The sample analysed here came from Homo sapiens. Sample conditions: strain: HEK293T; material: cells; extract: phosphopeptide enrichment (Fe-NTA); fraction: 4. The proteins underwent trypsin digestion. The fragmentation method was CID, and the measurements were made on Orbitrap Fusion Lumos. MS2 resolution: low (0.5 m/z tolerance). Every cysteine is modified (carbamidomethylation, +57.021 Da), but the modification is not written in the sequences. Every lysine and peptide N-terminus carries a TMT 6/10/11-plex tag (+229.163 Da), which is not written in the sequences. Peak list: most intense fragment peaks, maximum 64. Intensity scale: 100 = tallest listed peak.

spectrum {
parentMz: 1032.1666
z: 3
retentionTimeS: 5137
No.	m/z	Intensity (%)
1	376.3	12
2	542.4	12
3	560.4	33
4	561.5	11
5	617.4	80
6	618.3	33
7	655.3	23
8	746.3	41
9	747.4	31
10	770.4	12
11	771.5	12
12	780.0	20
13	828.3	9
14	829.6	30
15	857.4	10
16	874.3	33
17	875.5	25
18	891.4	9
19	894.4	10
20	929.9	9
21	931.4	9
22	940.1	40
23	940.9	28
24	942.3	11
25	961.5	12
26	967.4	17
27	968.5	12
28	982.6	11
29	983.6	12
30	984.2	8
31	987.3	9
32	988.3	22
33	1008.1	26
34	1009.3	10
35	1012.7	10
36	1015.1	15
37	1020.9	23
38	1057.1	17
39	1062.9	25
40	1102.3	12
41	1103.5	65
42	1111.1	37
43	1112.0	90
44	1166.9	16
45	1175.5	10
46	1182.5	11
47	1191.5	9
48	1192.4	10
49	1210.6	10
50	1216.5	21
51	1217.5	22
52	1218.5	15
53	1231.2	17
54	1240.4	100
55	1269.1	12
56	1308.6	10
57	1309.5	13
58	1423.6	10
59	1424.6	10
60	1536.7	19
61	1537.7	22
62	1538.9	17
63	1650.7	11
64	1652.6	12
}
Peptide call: QALLDS(+79.97)EGNADIDQVDNLQEGPSK
P(correct): 0.99
Elemental formula: C121[13C]8H211N32[15N]2O51P; Error: -4.2 ppm; Bonds covered: 14 of 23; Source protein: Zinc finger protein 148 (ZNF148, Q9UQR1); Position in protein: 433-456
Fragment ions:
y1: 376.3
y3: 560.4
y4: 617.4
y5: 746.3
y6: 874.3
y7: 987.3
y9: 1216.5
y12^2: 780.0
y14^2: 894.4
y15^2: 929.9
y17^2: 1015.1
b4: 655.3
b5: 770.4
b10: 1308.6
b11: 1423.6
b12: 1536.7
b15^2: 940.1
b18^2: 1111.1
b19^2: 1175.5
y6-NH3: 857.4
b10-H3PO4: 1210.6
y3+i: 561.5
y4+i: 618.3
b11+i: 1424.6
b12+i: 1537.7